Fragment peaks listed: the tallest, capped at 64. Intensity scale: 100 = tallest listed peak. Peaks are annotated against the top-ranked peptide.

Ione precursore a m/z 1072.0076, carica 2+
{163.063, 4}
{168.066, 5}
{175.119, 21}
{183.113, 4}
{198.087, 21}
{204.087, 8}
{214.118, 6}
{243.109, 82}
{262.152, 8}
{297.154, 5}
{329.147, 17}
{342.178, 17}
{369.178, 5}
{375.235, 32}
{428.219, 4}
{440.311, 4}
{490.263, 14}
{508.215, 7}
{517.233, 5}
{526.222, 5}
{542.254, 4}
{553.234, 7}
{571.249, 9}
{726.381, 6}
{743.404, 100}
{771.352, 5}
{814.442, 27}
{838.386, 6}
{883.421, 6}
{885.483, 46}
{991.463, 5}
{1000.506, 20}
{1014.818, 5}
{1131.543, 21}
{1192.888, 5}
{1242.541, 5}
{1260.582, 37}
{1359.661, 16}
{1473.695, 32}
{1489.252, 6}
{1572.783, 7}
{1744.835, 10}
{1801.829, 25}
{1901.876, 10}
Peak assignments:
mz,ion
175.119,y1
262.152,y2
375.235,y3
490.263,y4
743.404,y7
814.442,y8
885.483,y9
1000.506,y10
1131.543,y11
1260.582,y12
1359.661,y13
1473.695,y14
1572.783,y15
1744.835,y17
1801.829,y18
243.109,b2
342.178,b3
571.249,b6
883.421,b9
726.381,y7-NH3
553.234,b6-H2O
214.118,internal VN
297.154,internal AAPG
329.147,internal DVN
369.178,internal PGVD
Potential peptides:
1) (+57.02)-GQVGGDVNVEMDAAPGVDLSR | 65%
2) something unlisted | 35%
Observed mass: 2142.001 Da

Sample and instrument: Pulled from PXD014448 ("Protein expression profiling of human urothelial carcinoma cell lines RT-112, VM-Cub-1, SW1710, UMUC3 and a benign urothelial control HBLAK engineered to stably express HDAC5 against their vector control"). The sample is from Homo sapiens. Cells lysed in urea/thiourea/CHAPS buffer, proteins stacked in acrylamide gel, in-gel trypsin digestion; label-free LC-MS on Ultimate 3000 RSLC with 2 h gradient and Q Exactive Plus, data-dependent top10; MaxQuant LFQ. Digestion was done with trypsin. The experiment used HCD for fragmentation.